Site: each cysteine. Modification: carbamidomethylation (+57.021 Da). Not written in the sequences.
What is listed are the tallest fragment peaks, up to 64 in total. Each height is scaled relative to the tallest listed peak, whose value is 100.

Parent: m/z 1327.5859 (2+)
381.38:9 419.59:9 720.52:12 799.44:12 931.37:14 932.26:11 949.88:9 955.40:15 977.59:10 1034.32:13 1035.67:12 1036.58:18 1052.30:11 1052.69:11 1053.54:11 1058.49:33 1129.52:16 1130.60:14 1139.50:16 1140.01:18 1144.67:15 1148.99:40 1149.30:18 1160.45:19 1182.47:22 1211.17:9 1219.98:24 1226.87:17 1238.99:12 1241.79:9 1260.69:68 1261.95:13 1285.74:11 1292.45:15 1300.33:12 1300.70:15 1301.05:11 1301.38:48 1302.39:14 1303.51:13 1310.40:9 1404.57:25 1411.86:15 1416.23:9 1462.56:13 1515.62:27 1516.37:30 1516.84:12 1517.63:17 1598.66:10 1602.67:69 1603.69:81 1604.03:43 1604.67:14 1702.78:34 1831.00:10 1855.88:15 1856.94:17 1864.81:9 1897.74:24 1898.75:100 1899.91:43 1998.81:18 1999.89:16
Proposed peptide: SEAAPEATPVVSSQGNAQMCTFESR, probability 99%
Modifications: only the fixed ones; Molecular formula: C108H172N32O42S2; Precursor mass error: -6.6 ppm; Cleavages seen: 10 of 24; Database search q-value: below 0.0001; From protein: CHCH domain-containing protein (AB1Y20_008365, A0AB34IUC2); Residues: 81-105; Protein's organism: Prymnesium parvum; Observed mass: 2653.157 Da
Ion assignments:
m/z 799.44: y6
m/z 1058.49: y8 +QM
m/z 1129.52: y9 +A
m/z 1300.70: y11 +GN
m/z 1515.62: y13 +SQ
m/z 1602.67: y14 +S
m/z 1897.74: y17 +PVV
m/z 1035.67: y19++ +AT
m/z 1148.99: y21++ +PE
m/z 1052.30: b11
m/z 1139.50: b12 +S
m/z 1411.86: b15 +SQG
m/z 1855.88: b19
m/z 1034.32: b11-H2O
m/z 1998.81: y18 or b20-NH3
m/z 1130.60: y9 13C
m/z 1603.69: y14 13C
m/z 1856.94: b19 13C

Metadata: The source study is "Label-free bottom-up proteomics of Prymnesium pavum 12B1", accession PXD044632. Source organism: Prymnesium parvum. Recorded for this sample: strain: 12B1; material: lyophilized cell pellet; extract: tryptic peptides (urea/SDS lysate). Proteolytic enzyme: trypsin. Instrument: Orbitrap Fusion, CID. The fragment scans are low resolution (about ±0.5 m/z).